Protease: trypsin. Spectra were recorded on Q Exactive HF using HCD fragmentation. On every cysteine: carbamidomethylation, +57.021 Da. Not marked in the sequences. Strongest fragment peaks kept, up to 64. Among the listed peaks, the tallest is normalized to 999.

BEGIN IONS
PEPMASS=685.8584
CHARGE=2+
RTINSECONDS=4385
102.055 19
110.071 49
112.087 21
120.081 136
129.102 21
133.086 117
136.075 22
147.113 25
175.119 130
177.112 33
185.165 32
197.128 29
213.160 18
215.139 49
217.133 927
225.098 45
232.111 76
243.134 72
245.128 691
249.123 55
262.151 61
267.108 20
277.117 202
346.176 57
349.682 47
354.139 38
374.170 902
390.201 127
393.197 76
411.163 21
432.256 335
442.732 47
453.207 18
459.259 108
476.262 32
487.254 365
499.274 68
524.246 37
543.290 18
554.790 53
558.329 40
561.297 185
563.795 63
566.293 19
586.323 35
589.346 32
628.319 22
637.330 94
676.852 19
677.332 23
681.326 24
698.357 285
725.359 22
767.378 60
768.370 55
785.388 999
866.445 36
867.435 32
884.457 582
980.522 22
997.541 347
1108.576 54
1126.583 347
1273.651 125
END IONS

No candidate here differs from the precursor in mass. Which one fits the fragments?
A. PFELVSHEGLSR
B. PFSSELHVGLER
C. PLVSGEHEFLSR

Result: A, PFELVSHEGLSR. b and y ions matched in the spectrum: 20 for A, 6 for B and 4 for C.

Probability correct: 99%
Peak identities: 175.12 -> y(1); 262.15 -> y(2); 432.26 -> y(4); 561.30 -> y(5); 698.36 -> y(6); 349.68 -> y(6)^2+; 785.39 -> y(7); 393.20 -> y(7)^2+; 884.46 -> y(8); 442.73 -> y(8)^2+; 997.54 -> y(9); 499.27 -> y(9)^2+; 1126.58 -> y(10); 563.80 -> y(10)^2+; 1273.65 -> y(11); 637.33 -> y(11)^2+; 245.13 -> b(2); 374.17 -> b(3); 487.25 -> b(4); 586.32 -> b(5); 543.29 -> y(5)-H2O; 681.33 -> y(6)-NH3; 767.38 -> y(7)-H2O; 866.45 -> y(8)-H2O; 867.44 -> y(8)-NH3; 980.52 -> y(9)-NH3; 1108.58 -> y(10)-H2O; 554.79 -> y(10)-H2O^2+; 628.32 -> y(11)-H2O^2+; 217.13 -> a(2); 346.18 -> a(3); 459.26 -> a(4); 558.33 -> a(5); 676.85 -> p-H2O^2+; 185.17 -> int LV-CO; 213.16 -> int LV; 215.14 -> int EL-CO; 225.10 -> int SH; 243.13 -> int EL; 249.12 -> int FE-CO; 267.11 -> int HE; 277.12 -> int FE; 354.14 -> int SHE; 390.20 -> int FEL; 411.16 -> int SHEG; 453.21 -> int VSHE; 102.06 -> imm E; 110.07 -> imm H; 112.09 -> imm R-NH3; 120.08 -> imm F